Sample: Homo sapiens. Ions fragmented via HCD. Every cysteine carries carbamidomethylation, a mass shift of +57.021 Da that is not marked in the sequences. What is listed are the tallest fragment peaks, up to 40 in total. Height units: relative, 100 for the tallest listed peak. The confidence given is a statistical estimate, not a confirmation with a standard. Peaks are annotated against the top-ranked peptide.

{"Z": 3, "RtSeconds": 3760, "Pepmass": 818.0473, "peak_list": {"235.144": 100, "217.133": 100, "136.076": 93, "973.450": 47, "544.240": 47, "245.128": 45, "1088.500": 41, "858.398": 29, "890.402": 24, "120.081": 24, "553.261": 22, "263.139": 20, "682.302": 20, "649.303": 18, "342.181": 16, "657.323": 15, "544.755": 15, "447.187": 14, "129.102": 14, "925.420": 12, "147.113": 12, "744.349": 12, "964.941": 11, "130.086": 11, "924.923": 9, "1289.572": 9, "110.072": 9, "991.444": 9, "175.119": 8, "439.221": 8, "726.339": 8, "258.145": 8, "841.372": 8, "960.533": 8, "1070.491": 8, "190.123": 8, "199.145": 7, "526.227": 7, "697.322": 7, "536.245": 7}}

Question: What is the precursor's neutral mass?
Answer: It is 2451.120 Da, since (m/z − 1.00728) × 3 gives that value.

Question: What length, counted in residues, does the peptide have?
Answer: It has 21 residues.

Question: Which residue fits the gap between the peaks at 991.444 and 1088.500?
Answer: The step is 97.056; proline (P) has residue mass 97.053 and matches it.

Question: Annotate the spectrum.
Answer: 147.113 [y1], 439.221 [y3], 553.261 [y4], 682.302 [y5], 890.402 [y7], 991.444 [y8], 1088.500 [y9], 544.755 [y9 2+], 1289.572 [y11], 924.923 [y16 2+], 973.450 [y17 2+], 263.139 [b2], 129.102 [y1-H2O], 130.086 [y1-NH3], 258.145 [y2-H2O], 1070.491 [y9-H2O], 964.941 [y17-NH3 2+], 245.128 [b2-H2O], 342.181 [b3-H2O], 235.144 [a2], 447.187 [internal PFSD], 536.245 [internal PTAHE], 544.240 [internal PPFSD], 657.323 [internal PPFSDI], 110.072 [imm H], 120.081 [imm F], 136.076 [imm Y], 925.420 [y16 2+ 13C]

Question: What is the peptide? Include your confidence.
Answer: YVPFPPFSDISNPTAHENYEK (90%)